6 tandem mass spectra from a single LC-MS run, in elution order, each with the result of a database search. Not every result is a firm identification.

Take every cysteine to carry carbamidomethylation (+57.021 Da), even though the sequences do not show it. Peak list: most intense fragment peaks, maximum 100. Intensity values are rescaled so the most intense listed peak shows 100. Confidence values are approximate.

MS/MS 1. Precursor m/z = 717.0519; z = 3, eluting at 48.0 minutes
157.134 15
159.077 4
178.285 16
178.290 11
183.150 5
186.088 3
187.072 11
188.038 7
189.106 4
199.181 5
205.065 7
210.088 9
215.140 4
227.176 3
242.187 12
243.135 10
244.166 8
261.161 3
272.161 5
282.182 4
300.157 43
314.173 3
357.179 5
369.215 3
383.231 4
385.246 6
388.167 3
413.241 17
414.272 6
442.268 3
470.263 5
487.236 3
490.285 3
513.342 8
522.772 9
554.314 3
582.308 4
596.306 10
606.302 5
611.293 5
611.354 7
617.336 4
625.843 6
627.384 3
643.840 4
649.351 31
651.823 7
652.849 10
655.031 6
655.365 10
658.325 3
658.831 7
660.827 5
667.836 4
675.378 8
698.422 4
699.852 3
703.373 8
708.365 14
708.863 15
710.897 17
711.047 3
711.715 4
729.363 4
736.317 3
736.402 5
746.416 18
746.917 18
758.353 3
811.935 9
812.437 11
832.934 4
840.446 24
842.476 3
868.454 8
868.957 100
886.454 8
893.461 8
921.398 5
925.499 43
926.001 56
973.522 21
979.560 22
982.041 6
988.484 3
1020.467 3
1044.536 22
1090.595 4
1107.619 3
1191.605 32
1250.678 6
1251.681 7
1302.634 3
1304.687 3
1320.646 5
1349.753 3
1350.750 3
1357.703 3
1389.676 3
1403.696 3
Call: GEILGGMAAVE(me)QPE(me)KPAAQPK [fair, 80%]; alternatively GEILGGMAAVE(me)QPEK(me)PAAQPK [speculative, 10%]
The doubt is over which residue is modified.
Source protein: Small ribosomal subunit protein uS3 (rpsC, P0A7V5)
Measured neutral mass: 2148.134 Da
Fragment annotation, assuming the first:
  244.166 y2
  611.354 y6
  979.560 y9
  490.285 y9++
  1107.619 y10
  554.314 y10++
  1250.678 y11
  625.843 y11++
  1349.753 y12
  675.378 y12++
  710.897 y13++
  746.416 y14++
  811.935 y15++
  840.446 y16++
  868.957 y17++
  925.499 y18++
  982.041 y19++
  655.031 y19+++
  187.072 b2
  300.157 b3
  413.241 b4
  470.263 b5
  658.325 b7
  729.363 b8
  1090.595 y10-NH3
  617.336 y11-NH3++
  973.522 y19-NH3++
  159.077 a2
  272.161 a3
  385.246 a4
  442.268 a5
  711.047 prec-H2O+++
  199.181 int(IL-CO)
  215.140 int(EI-CO)
  227.176 int(IL)
  243.135 int(EI)
  314.173 int(AVE(me))
  369.215 int(PE(me)K)
  655.365 y19+++ isotope
  746.917 y14++ isotope
  812.437 y15++ isotope
  926.001 y18++ isotope
  1251.681 y11 isotope
  1350.750 y12 isotope

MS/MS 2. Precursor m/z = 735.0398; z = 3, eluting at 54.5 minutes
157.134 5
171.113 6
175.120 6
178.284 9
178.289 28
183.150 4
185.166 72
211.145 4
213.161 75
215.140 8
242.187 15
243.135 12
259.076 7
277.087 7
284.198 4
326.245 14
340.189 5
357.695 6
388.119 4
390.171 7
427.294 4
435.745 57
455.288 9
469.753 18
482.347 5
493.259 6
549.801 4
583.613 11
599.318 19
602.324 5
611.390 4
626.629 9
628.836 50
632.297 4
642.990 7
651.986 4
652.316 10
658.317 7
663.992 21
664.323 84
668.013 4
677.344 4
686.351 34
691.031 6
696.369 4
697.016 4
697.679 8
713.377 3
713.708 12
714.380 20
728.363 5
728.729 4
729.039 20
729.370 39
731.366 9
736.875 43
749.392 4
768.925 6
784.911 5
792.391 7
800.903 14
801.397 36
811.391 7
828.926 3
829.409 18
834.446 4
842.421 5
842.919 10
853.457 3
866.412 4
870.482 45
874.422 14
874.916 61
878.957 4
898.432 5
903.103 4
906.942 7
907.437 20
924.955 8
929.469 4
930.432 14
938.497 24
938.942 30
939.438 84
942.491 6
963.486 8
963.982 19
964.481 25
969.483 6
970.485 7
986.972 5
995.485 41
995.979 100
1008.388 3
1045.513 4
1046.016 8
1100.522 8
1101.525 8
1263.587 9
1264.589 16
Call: LVIEM(ox)ETN(deam)GTIDPEEAIRR [firm, 99%]
Intensity explained: 66%
Source protein: DNA-directed RNA polymerase subunit alpha (rpoA, P0A7Z6)
Measured neutral mass: 2202.098 Da
Residues the ladder does not order: G9-T10, P13-R18
Fragment annotation:
  175.120 y1
  870.482 y7
  435.745 y7++
  493.259 y8++
  549.801 y9++
  628.836 y11++
  686.351 y12++
  736.875 y13++
  801.397 y14++
  874.916 y15++
  939.438 y16++
  626.629 y16+++
  995.979 y17++
  664.323 y17+++
  1045.513 y18++
  213.161 b2
  326.245 b3
  455.288 b4
  602.324 b5
  731.366 b6
  853.457 y7-NH3
  677.344 y12-H2O++
  728.363 y13-NH3++
  792.391 y14-H2O++
  842.919 y15-CH4SO++
  907.437 y16-CH4SO++
  930.432 y16-H2O++
  963.982 y17-CH4SO++
  986.972 y17-H2O++
  185.166 a2
  427.294 a4
  713.708 prec-CH4SO+++
  729.039 prec-H2O+++
  729.370 prec-NH3+++
  215.140 int(TI)
  243.135 int(IE)
  259.076 int(EM(ox)-H2O)
  277.087 int(EM(ox))
  390.171 int(IEM(ox))
  696.369 int(PEEAIR)
  964.481 y17-CH4SO++ isotope
  1046.016 y18++ isotope

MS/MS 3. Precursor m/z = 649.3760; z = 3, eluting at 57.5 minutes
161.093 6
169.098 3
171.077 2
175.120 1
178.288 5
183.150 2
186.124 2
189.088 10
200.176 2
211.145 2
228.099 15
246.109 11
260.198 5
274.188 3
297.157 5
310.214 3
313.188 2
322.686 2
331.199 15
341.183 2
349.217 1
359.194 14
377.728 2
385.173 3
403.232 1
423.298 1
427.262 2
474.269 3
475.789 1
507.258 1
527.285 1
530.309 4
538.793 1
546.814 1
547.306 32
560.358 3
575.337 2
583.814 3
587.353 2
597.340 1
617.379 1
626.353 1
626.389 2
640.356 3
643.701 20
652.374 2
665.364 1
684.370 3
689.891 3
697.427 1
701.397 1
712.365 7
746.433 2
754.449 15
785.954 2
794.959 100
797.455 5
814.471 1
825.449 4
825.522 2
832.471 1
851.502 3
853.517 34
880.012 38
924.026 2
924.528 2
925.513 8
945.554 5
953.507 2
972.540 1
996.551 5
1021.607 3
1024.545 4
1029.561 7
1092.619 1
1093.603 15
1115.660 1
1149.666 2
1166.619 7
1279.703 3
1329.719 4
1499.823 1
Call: KVVADIAGVPAQIN(-nh3)IAEVR [tentative, 55%]
Measured neutral mass: 1945.106 Da
Fragment annotation:
  175.120 y1
  274.188 y2
  403.232 y3
  474.269 y4
  587.353 y5
  684.370 y6
  797.455 y7
  925.513 y8
  996.551 y9
  1093.603 y10
  547.306 y10++
  626.389 b6
  697.427 b7
  349.217 b7++
  754.449 b8
  377.728 b8++
  853.517 b9
  427.262 b9++
  475.789 b10++
  1021.607 b11
  1149.666 b12
  575.337 b12++
  538.793 y10-NH3++
  211.145 b2-NH3
  310.214 b3-NH3
  200.176 a2
  825.522 a9
  643.701 prec-NH3+++
  297.157 int(PAQ)
  313.188 int(AQI)
  507.258 int(PAQIN(-nh3))

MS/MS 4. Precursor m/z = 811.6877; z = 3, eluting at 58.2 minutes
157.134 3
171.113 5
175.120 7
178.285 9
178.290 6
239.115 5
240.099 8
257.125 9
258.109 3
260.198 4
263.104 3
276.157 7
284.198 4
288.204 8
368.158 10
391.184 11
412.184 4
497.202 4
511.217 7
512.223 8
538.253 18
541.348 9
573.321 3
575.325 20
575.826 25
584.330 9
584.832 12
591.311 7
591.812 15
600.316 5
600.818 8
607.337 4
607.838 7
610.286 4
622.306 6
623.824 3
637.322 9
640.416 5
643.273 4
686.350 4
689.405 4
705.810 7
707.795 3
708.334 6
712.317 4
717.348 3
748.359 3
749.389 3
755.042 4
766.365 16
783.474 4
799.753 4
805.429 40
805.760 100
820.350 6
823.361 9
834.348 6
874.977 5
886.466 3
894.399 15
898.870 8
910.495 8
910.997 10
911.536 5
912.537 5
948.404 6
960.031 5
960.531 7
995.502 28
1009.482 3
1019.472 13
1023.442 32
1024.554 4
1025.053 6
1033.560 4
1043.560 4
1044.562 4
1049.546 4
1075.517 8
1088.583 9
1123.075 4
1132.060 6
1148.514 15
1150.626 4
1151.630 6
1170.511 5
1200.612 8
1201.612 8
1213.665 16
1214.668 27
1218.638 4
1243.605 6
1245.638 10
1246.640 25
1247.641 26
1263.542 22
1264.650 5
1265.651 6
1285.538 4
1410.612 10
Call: VHDLNEDAEFDEN(-nh3)GVEVFDEK [fair, 70%]
Measured neutral mass: 2432.041 Da
Fragment annotation:
  276.157 y2
  391.184 y3
  538.253 y4
  637.322 y5
  766.365 y6
  1019.472 y9
  1148.514 y10
  1263.542 y11
  1410.612 y12
  705.810 y12++
  708.334 b6
  823.361 b7
  412.184 b7++
  894.399 b8
  1023.442 b9
  512.223 b9++
  1170.511 b10
  1285.538 b11
  643.273 b11++
  707.795 b12++
  834.348 b15++
  898.870 b16++
  948.404 b17++
  748.359 y6-H2O

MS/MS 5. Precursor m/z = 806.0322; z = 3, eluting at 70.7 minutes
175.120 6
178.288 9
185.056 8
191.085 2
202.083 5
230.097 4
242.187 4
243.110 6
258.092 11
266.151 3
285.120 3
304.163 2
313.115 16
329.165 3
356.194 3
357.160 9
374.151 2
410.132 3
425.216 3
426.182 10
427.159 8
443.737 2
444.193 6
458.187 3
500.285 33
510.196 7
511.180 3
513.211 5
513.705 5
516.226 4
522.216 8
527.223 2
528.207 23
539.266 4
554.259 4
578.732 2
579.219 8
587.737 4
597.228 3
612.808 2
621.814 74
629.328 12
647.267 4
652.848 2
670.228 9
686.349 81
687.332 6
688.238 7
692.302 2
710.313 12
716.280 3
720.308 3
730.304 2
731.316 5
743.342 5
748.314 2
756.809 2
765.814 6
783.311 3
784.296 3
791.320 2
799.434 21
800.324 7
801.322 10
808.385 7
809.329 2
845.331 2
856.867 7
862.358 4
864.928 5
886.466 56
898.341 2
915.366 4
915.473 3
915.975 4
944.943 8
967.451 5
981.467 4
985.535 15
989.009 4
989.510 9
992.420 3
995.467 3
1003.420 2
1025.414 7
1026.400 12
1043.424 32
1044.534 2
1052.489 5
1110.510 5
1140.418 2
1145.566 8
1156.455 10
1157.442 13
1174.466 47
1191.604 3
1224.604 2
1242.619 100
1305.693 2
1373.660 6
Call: SNQ(-nh3)NTCINQMPCVSLGEPVER [speculative, 35%]; alternatively SN(-nh3)QNTCINQMPCVSLGEPVER [speculative, 30%]; alternatively SNQN(-nh3)TCINQMPCVSLGEPVER [speculative, 5%]
The doubt is over which residue is modified.
Measured neutral mass: 2415.075 Da
Fragment annotation, assuming the first:
  175.120 y1
  304.163 y2
  500.285 y4
  629.328 y5
  686.349 y6
  799.434 y7
  886.466 y8
  443.737 y8++
  985.535 y9
  1145.566 y10
  1242.619 y11
  621.814 y11++
  1373.660 y12
  687.332 y12++
  808.385 y14++
  864.928 y15++
  944.943 y16++
  995.467 y17++
  1052.489 y18++
  202.083 b2
  313.115 b3
  427.159 b4
  528.207 b5
  688.238 b6
  801.322 b7
  915.366 b8
  1043.424 b9
  1174.466 b10
  1224.604 y11-H2O
  612.808 y11-H2O++
  185.056 b2-NH3
  410.132 b4-NH3
  510.196 b5-H2O
  511.180 b5-NH3
  670.228 b6-H2O
  783.311 b7-H2O
  784.296 b7-NH3
  898.341 b8-NH3
  1025.414 b9-H2O
  1026.400 b9-NH3
  1156.455 b10-H2O
  1157.442 b10-NH3
  285.120 a3
  230.097 int(PC-CO)
  243.110 int(NQ)
  258.092 int(PC)
  356.194 int(INQ)
  357.160 int(QMP)
  374.151 int(NQM)
  444.193 int(PCVS)
  516.226 int(CINQ)

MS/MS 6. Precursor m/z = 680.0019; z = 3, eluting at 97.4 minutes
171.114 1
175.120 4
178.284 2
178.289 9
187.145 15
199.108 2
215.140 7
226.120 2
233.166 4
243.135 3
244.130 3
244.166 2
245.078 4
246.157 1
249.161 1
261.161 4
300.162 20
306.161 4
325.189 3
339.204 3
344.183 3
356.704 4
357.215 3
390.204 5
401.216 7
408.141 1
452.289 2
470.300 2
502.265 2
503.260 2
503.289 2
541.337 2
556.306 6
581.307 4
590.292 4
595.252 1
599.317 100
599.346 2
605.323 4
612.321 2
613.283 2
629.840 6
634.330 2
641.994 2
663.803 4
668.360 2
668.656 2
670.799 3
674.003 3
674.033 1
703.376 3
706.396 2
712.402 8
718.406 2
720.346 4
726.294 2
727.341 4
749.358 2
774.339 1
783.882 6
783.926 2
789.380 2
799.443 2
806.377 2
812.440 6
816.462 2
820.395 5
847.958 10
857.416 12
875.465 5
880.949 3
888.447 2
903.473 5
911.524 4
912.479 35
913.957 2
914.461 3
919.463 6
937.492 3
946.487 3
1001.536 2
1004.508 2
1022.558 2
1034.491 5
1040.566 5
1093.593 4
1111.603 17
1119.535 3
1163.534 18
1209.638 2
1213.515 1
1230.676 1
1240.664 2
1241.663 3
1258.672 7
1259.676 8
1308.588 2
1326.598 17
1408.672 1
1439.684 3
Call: none found
Measured neutral mass: 2036.984 Da

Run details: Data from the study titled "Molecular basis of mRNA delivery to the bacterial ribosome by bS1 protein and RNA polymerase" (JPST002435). Origin (species): Escherichia coli. Experimental condition: fraction: peptide SEC fraction 8. Proteolytic enzyme: trypsin. These are HCD spectra acquired on Orbitrap Fusion Lumos.